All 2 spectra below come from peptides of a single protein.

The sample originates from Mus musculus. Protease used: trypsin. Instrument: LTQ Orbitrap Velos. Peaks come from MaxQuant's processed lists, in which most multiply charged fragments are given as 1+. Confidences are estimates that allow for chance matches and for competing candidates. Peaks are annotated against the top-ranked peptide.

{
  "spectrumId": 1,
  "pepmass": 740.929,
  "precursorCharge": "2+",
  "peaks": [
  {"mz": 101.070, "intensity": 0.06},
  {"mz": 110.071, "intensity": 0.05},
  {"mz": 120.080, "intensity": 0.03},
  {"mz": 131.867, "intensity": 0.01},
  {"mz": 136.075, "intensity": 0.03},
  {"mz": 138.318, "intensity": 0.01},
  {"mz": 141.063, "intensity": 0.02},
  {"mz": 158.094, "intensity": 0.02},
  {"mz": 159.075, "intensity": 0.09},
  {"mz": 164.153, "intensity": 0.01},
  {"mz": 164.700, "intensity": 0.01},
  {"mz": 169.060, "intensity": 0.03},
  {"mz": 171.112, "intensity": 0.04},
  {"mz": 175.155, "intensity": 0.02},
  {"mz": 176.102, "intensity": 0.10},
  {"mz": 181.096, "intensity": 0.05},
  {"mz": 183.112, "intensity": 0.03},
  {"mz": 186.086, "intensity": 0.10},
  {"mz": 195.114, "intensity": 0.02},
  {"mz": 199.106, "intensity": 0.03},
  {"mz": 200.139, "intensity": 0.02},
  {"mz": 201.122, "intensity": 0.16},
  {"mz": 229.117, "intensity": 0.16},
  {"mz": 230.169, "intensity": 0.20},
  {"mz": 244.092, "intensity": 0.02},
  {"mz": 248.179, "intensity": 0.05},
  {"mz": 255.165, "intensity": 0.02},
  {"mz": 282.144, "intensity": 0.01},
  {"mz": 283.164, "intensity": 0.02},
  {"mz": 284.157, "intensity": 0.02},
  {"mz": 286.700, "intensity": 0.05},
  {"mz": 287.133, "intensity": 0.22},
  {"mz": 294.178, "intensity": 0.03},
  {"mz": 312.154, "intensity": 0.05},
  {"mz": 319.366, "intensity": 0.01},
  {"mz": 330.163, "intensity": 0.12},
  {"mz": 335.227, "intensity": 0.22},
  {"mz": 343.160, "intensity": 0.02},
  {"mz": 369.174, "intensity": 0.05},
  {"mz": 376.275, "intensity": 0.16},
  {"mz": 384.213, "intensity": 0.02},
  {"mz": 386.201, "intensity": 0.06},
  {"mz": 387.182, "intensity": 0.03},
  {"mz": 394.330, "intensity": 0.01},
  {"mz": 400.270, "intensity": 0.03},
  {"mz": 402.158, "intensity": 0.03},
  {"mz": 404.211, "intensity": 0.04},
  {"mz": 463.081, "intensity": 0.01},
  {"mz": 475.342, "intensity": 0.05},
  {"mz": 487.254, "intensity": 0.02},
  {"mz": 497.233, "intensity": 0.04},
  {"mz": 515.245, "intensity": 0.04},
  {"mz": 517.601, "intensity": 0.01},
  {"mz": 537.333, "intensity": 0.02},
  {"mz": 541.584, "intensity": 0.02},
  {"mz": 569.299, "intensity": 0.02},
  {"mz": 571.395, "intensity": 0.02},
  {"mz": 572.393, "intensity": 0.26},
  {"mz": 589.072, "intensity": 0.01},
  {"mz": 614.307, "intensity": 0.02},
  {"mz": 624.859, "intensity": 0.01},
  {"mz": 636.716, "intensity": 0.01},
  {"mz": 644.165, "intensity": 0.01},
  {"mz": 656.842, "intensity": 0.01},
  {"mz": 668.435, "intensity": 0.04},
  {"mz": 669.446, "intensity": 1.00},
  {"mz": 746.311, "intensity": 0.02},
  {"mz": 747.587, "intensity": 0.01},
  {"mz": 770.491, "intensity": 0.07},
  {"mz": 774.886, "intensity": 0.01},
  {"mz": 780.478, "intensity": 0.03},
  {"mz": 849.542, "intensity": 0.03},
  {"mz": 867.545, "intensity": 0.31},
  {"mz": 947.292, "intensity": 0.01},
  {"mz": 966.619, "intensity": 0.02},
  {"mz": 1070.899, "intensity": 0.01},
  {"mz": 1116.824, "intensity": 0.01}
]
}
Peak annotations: y1 +K(+229.16) (376.275); y2 +V (475.342); y3 +P (572.393); y4 +P (669.446); y5 +T (770.491); y6 +P (867.545); y7 +V (966.619); b2 +DL (229.117); b3 +T (330.163); b4 +G (387.182); b5 +Q (515.245); b6 +V (614.307); y6-H2O (849.542); b3-H2O (312.154); b4-H2O (369.174); b5-H2O (497.233); a2 (201.122); internal TG-H2O (141.063); internal TG (159.075); internal PT-CO (171.112); internal PT-H2O (181.096); internal GQ (186.086); internal PT (199.106); internal TGQ (287.133); internal PPV (294.178); internal TGQV (386.201); imm. Q (101.070); whole tag (230.169)
Peptide: DLTGQVPTPPVK(+229.16)
Posterior probability: 99%
Lower-ranked matches: n/a

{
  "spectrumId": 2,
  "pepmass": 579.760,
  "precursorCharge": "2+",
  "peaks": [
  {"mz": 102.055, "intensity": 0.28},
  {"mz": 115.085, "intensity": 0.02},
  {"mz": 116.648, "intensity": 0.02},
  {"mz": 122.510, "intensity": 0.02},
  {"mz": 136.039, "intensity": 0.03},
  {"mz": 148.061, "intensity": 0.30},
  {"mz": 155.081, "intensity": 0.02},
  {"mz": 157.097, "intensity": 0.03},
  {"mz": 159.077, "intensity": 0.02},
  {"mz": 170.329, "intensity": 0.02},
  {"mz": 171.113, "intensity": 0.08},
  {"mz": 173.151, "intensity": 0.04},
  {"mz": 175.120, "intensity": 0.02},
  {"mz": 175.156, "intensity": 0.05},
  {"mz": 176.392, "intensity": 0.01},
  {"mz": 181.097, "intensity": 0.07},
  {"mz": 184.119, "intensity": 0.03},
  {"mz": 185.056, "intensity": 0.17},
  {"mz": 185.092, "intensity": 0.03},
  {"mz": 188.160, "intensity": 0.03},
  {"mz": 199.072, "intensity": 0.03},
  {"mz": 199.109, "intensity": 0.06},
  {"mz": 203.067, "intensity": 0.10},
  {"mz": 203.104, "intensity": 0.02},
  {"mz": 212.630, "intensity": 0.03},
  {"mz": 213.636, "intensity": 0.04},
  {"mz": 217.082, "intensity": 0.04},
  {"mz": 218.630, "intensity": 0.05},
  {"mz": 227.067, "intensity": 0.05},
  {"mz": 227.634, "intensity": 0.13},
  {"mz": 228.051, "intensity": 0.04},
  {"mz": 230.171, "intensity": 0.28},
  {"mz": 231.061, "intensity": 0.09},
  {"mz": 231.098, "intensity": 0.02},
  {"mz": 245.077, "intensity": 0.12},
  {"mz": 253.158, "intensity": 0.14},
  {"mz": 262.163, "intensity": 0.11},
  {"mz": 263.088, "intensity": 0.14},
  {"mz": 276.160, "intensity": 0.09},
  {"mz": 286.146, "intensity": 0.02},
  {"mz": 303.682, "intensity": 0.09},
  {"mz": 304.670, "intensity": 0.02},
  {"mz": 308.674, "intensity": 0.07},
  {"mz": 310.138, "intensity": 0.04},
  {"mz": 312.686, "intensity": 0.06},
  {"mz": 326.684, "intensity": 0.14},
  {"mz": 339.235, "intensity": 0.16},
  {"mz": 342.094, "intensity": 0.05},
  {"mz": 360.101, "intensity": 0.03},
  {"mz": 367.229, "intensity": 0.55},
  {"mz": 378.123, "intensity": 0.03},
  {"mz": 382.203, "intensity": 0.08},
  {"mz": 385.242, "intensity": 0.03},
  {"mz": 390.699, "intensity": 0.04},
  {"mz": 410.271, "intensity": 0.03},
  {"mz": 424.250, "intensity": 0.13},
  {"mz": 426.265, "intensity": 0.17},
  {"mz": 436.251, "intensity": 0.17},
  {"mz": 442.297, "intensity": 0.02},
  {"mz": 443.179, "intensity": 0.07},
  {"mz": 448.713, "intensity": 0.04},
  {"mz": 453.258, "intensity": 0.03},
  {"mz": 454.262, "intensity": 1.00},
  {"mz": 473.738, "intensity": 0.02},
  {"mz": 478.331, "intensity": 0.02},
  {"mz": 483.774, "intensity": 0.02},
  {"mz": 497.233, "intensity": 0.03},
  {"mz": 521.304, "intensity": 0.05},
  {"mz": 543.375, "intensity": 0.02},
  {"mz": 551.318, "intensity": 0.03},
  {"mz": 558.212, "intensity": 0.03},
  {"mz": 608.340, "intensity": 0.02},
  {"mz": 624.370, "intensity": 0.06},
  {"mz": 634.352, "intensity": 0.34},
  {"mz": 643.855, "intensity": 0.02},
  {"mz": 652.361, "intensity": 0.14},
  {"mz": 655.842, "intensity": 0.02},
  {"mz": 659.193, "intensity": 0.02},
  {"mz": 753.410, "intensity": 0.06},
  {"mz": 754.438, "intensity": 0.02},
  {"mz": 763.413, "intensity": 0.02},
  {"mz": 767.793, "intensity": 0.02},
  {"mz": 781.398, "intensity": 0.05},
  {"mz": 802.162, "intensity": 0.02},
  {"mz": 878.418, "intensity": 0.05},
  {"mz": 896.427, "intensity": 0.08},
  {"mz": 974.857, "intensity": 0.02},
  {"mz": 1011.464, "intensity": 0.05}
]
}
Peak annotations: y1 +E (148.061); y2 +D (263.088); b1 +(+229.16)-H (367.229); b2 +S (454.262); b3 +P (551.318); b4 +T (652.361); b4(2+) (326.684); b5 +E (781.398); b6 +D (896.427); b6(2+) (448.713); b7 +D (1011.464); y2-H2O (245.077); y3-H2O (360.101); b2-H2O (436.251); b4-H2O (634.352); b5-H2O(2+) (382.203); b6-H2O (878.418); b7-H2O(2+) (497.233); a1 (339.235); a2 (426.265); a4 (624.370); a5 (753.410); internal SP-CO (157.097); internal PT-CO (171.113); internal PT-H2O (181.097); internal SP (185.092); internal PT (199.109); internal DD-CO (203.067); internal TE-CO (203.104); internal DD (231.061); internal TE (231.098); internal PTED (443.179); imm. E (102.055); whole tag (230.171)
Peptide: (+229.16)-HSPTEDDE
Posterior probability: 99%
Lower-ranked matches: n/a

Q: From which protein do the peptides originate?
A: Microtubule-associated protein 1B (Map1b, P14873).